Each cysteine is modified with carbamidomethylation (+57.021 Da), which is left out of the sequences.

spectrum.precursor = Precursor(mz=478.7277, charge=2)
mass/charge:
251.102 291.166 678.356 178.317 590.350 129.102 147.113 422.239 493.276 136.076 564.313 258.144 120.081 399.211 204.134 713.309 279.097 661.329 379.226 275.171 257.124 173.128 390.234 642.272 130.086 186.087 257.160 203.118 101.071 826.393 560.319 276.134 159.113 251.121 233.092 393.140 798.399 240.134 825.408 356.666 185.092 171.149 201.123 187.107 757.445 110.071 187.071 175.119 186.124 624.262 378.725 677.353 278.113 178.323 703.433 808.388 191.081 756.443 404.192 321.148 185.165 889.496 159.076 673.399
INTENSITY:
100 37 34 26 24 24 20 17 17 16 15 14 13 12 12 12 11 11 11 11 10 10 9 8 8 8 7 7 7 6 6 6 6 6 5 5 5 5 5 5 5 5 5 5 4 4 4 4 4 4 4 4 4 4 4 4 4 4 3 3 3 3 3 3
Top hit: DYNAAFQK, probability 99%
Chemical formula: C43H61N11O14
Monoisotopic mass: 955.4399 Da
Error: +0.9 ppm
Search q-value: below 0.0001
Measured neutral mass: 955.441 Da
Peaks accounted for: 101.071 = imm(Q), 120.081 = imm(F), 129.102 = y1-H2O+, 130.086 = y1-NH3+, 136.076 = imm(Y), 147.113 = y1+, 186.087 = internal-NA, 251.102 = a2+, 257.124 = internal-NAA, 257.160 = y2-H2O+, 258.144 = y2-NH3+, 275.171 = y2+, 276.134 = internal-FQ, 278.113 = internal-YN, 279.097 = b2+, 393.140 = b3+, 404.192 = internal-NAAF, 422.239 = y3+, 493.276 = y4+, 564.313 = y5+, 661.329 = y6-NH3+, 678.356 = y6+
Another precursor seems to contribute: QTGEKDALISVSGK [z=3] - 204.134 = y2+, 291.166 = y3+, 390.234 = y4+, 590.350 = y6+, 703.433 = y7+, 889.496 = y9+

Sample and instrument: Conditions of this sample: organism: Homo sapiens; method: Orbitrap Fusion Lumos, trypsin digest, EThcD. The digest was prepared with trypsin. The peptide ions were fragmented by HCD.